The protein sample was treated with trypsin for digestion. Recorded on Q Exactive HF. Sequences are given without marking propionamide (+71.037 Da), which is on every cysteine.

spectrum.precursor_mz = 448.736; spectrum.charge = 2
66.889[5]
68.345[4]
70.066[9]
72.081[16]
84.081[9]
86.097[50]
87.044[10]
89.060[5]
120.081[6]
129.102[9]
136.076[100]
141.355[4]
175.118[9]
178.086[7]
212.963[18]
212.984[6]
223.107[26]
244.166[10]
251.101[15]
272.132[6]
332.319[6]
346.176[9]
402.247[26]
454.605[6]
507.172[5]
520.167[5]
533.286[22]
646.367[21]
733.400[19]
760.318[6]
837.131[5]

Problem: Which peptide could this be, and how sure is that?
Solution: {"YSLMINR": "85%", "YSLMLNR": "15%"}
The I/L forms fit the peaks equally well.

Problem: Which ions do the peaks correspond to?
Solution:
y(1) 175.118
y(3) 402.247
y(4) 533.286
y(5) 646.367
y(6) 733.400
b(2) 251.101
y(2)-17 272.132
b(3)-18 346.176
a(2) 223.107
imm. L/I 86.097
imm. Y 136.076

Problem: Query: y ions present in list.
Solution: y1, y3, y4, y5 and y6.